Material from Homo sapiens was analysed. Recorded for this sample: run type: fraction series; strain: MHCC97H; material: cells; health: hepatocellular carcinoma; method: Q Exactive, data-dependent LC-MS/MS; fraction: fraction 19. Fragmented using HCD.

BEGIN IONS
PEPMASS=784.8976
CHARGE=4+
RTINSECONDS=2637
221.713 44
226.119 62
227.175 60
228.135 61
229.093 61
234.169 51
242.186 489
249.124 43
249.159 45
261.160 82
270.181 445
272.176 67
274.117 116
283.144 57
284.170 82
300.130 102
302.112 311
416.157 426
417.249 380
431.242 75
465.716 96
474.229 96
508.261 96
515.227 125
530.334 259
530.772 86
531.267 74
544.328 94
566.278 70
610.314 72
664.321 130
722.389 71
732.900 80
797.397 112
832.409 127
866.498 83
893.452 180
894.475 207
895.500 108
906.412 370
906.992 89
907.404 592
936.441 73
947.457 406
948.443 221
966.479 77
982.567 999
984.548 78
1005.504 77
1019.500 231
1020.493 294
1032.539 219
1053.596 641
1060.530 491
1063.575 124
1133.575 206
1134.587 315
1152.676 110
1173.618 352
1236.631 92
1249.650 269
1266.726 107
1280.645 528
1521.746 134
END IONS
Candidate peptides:
1. WIAHPNNNLINNAAAGSQDAGIWYLFHK with an M+1 precursor, probability 0.90
Molecular formula: C144H207N41O39
Theoretical neutral mass: 3134.5475 Da
Protein match: Cell surface hyaluronidase CEMIP2 (CEMIP2, Q9UHN6)
Location: 666-693
Order not shown by the fragments: W1-H4, P5-N8, N11-A13, G16-Q18, G21-I22, W23-Y24, H27-K28
Matched peaks: 284.170 y2, 431.242 y3, 544.328 y4, 893.452 y6, 1063.575 y8, 1134.587 y9, 1249.650 y10, 1521.746 y13, 832.409 y15++, 508.261 b4, 947.457 b8, 474.229 b8++, 1060.530 b9, 530.772 b9++, 1173.618 b10, 465.716 b8-NH3++, 272.176 a2, 1032.539 a9, 300.130 internal-NNA